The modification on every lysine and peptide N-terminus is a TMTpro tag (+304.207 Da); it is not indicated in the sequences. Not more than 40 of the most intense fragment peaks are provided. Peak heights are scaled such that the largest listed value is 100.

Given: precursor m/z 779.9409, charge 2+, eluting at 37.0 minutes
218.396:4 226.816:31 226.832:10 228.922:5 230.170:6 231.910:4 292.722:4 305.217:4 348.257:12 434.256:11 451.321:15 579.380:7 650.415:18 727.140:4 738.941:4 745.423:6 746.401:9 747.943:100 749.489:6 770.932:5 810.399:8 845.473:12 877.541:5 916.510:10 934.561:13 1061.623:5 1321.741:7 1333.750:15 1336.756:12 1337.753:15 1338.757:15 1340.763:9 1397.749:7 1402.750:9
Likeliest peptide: ETM[Oxidation]QVAQK 99%
Chemical formula: C54[13C]14H117N13[15N]4O21S
Backbone bonds with an ion: 6 of 7
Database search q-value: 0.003
Taxon: Bdellovibrio bacteriovorus
Matched peaks: y(1) +K at 451.321; y(2) +Q at 579.380; y(3) +A at 650.415; y(4) +V at 749.489; y(5) +Q at 877.541; b(1) +E at 434.256; b(4) +TM[Oxidation]Q at 810.399; y(7)-CH4SO at 1061.623; b(4)-CH4SO at 746.401; b(5)-CH4SO at 845.473; b(6)-CH4SO at 916.510; prec-CH4SO²⁺ at 747.943; prec-H2O²⁺ at 770.932; cleaved tag at 305.217

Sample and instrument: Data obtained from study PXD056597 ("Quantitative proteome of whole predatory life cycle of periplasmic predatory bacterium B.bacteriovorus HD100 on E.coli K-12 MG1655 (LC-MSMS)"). The specimen is from Bdellovibrio bacteriovorus HD100. The sample: strain: HD100 and K-12 MG1655; material: cell pellet; genotype: wild type; medium: Ca/HEPES buffer. Protein cleavage by trypsin. Recorded on Orbitrap Fusion Lumos.